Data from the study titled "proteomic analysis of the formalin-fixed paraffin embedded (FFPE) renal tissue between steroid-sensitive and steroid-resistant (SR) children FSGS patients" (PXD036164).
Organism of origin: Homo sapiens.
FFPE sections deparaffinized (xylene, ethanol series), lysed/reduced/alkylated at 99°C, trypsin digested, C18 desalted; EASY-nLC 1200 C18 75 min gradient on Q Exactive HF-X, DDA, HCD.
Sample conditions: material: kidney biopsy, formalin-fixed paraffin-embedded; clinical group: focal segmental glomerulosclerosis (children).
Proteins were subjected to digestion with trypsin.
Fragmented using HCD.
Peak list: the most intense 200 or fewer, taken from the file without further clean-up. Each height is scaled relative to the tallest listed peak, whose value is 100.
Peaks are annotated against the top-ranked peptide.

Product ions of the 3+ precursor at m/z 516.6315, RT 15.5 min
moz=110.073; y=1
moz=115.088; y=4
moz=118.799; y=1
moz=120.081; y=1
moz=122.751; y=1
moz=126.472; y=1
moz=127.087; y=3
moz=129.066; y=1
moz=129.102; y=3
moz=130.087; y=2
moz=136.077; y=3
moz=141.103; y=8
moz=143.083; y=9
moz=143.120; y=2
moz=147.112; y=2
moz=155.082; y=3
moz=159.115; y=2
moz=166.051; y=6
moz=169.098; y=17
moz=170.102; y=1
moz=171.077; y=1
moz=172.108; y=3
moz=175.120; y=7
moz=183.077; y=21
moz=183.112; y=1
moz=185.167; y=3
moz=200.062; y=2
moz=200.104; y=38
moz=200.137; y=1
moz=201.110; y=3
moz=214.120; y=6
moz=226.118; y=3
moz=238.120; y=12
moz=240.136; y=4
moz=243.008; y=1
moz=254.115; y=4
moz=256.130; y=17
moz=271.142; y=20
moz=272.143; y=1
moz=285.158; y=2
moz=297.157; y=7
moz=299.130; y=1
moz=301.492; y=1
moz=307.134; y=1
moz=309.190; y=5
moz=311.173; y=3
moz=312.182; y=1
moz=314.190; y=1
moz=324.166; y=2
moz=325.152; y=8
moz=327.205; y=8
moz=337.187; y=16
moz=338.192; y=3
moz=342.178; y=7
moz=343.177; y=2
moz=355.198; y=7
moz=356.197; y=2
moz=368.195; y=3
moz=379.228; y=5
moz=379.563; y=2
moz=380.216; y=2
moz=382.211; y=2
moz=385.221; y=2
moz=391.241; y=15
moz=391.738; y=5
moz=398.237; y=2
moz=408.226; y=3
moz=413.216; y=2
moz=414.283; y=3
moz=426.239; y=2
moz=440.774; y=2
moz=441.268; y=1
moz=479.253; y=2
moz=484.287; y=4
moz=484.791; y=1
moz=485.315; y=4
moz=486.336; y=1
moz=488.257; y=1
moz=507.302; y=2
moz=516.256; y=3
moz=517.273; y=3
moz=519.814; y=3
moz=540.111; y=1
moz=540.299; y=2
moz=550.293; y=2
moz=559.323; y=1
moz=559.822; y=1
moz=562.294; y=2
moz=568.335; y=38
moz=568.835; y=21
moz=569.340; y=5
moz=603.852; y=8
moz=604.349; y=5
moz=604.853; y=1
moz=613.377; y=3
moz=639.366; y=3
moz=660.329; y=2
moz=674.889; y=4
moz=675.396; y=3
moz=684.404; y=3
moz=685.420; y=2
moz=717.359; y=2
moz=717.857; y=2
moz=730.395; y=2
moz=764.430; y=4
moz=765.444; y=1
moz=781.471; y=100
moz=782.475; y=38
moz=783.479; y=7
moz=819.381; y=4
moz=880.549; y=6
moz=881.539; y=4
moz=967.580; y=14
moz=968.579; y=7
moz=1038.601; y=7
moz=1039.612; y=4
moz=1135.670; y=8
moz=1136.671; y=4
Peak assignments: y7+ (781.47); y7+ iso1 (782.48); b2+ (200.10); y11++ (568.34); y11++ iso1 (568.84); b2-NH3+ (183.08); b3+ (271.14); internal PAS (256.13); internal AP (169.10); y7++ (391.24); y9+ (967.58); internal PAS-H2O (238.12); internal AA (143.08); internal AP-CO (141.10); y12++ (603.85); b4-NH3+ (325.15); y11+ (1135.67); y9+ iso1 (968.58); b4+ (342.18); y10+ (1038.60); internal PASV (355.20); y1+ (175.12); internal PAQ (297.16); y7+ iso2 (783.48); internal AAA (214.12); y8+ (880.55); y11++ iso2 (569.34); y12++ iso1 (604.35); y9++ (484.29); y7-NH3+ (764.43); y14++ (674.89); internal AAP (240.14); y10+ iso1 (1039.61); b3-NH3+ (254.12); y11+ iso1 (1136.67); internal AA-CO (115.09); y4+ (485.32); internal PAQA (368.20); y13++ (639.37); internal AAAP (311.17); y3+ (414.28); y14++ iso1 (675.40); y6+ (684.40); y5+ (613.38); y10++ (519.81); a2+ (172.11); b5+ (413.22); y8++ (440.77); y15-NH3++ (730.40); b4-H2O+ (324.17); a5+ (385.22); b3+ iso1 (272.14); y11-H2O++ (559.32); y11-H2O++ iso1 (559.82); y9++ iso1 (484.79); internal AP iso1 (170.10); y12++ iso2 (604.85)
Hits:
  AQAAAPASVPAQAPK(+14.02)R [90%]
Molecular formula: C67H114N22O20; Monoisotopic mass: 1546.8580 Da; Precursor mass error: +9.5 ppm; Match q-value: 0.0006; From protein: Large ribosomal subunit protein eL29 (RPL29, P47914); Protein positions: 135-150; Precursor neutral mass: 1546.873 Da; Residues the ladder does not order: A1-Q2, P14-K15